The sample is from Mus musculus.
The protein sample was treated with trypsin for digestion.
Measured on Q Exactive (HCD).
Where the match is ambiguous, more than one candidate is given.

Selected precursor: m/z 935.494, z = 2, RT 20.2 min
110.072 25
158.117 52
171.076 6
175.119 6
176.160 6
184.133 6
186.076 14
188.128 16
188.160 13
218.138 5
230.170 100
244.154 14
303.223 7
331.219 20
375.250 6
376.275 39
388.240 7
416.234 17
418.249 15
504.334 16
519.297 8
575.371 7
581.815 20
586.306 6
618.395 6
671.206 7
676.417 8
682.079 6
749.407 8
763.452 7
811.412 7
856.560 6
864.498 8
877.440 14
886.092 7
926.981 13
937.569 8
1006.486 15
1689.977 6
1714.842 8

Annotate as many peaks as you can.
230.170 tag ion, 303.223 a1, 331.219 b1, 376.275 y1, 418.249 b2, 504.334 y2, 519.297 b3, 575.371 y3, 676.417 y4, 763.452 y5, 864.498 y6, 877.440 b6, 926.981 precursor-NH3^2, 1006.486 b7

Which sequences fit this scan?
[TMT6plex]-TSTTQEETSTAQK[TMT6plex]
Confidence in the match: 99%

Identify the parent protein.
Interferon-activable protein 205-A (Ifi205a, Q8CGE8), residues 122 to 134.